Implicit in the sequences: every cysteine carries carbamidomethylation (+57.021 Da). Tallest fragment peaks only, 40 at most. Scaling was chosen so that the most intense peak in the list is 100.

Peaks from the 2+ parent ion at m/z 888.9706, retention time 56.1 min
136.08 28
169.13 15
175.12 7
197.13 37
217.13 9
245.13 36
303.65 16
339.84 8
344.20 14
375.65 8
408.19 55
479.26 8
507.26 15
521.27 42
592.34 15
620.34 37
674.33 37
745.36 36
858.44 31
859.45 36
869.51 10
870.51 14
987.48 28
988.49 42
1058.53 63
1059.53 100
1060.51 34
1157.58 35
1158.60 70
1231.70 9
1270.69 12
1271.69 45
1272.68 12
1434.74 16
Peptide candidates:
#1 VPFYLVAELAPEMAAR - confident, 99%
Calculated monoisotopic mass: 1775.9280 Da | Explained intensity: 56% | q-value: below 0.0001 | Protein: Short-chain dehydrogenase/reductase SDR (RAM_10280, A0A9R0NTZ2) | Location: 107-122 | Precursor neutral mass: 1775.927 Da
Annotated peaks:
136.08 28 immonium Y
169.13 15 a2
175.12 7 y1
197.13 37 b2
217.13 9 PF-CO internal
245.13 36 PF internal
303.65 16 none
339.84 8 none
344.20 14 b3
375.65 8 none
408.19 55 PFY internal
479.26 8 a4
507.26 15 b4
521.27 42 PFYL internal
592.34 15 none
620.34 37 b5
674.33 37 y6
745.36 36 y7
858.44 31 y8
859.45 36 none
869.51 10 none
870.51 14 none
987.48 28 y9
988.49 42 none
1058.53 63 y10
1059.53 100 none
1060.51 34 none
1157.58 35 y11
1158.60 70 none
1231.70 9 none
1270.69 12 y12
1271.69 45 none
1272.68 12 none
1434.74 16 none

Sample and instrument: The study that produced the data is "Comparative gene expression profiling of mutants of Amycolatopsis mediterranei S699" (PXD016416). The sample analysed here came from Amycolatopsis mediterranei S699. Conditions of this sample: material: cells. The peptides result from digestion with trypsin. Measurements were performed with Q Exactive as the instrument.